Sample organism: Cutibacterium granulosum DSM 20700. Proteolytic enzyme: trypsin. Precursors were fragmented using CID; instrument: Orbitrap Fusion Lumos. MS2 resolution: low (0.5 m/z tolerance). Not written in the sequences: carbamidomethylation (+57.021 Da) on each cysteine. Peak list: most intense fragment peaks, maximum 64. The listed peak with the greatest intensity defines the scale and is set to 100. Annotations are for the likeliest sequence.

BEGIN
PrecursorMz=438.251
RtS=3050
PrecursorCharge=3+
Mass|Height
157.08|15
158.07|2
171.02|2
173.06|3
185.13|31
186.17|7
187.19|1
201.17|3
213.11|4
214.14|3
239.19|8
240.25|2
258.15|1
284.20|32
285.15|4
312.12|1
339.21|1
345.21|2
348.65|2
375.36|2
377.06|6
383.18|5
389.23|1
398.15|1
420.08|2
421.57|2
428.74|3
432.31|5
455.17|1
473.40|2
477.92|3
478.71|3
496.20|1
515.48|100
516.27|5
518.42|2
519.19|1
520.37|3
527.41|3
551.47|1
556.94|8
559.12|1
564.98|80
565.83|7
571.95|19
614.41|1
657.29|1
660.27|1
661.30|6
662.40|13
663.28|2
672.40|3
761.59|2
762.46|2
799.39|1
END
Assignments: {"157.08": "a_2", "185.13": "b_2", "213.11": "y_2", "284.20": "b_3", "515.48": "y_10(2+)", "564.98": "y_11(2+)", "762.46": "y_7"}
Possible identities: {"AIVPAVVAHLEGH": "near certain"}
Mods: none
Share of listed intensity explained: 62%
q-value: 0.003
Residues whose order the peaks leave open: A1-I2, P4-V6, V7-E11, G12-H13